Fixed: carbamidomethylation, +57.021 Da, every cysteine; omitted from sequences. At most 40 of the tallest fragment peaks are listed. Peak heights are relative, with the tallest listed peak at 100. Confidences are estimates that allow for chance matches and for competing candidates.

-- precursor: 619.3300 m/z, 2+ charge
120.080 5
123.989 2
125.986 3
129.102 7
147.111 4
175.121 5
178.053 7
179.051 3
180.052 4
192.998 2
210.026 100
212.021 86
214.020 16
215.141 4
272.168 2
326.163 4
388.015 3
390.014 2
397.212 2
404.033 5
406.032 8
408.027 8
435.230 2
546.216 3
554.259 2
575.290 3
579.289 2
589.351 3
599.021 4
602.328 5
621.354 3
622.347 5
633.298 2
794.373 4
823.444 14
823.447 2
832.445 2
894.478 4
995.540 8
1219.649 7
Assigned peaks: 175.121: y1+ | 215.141: a2+ | 272.168: y2+ | 397.212: b4-H2O+ | 435.230: y3+ | 823.447: y6+ | 894.478: y7+ | 995.540: y8+
Top candidate: ELTAPYKYPR
Match probability: 0.90
Other candidates: none
Modifications: none
Monoisotopic mass: 1236.6503 Da
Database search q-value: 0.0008

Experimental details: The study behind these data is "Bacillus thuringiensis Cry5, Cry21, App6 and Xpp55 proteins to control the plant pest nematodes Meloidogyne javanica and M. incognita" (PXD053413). Organism: Bacillus thuringiensis. The proteins were cleaved with trypsin. Measured on TripleTOF 6600.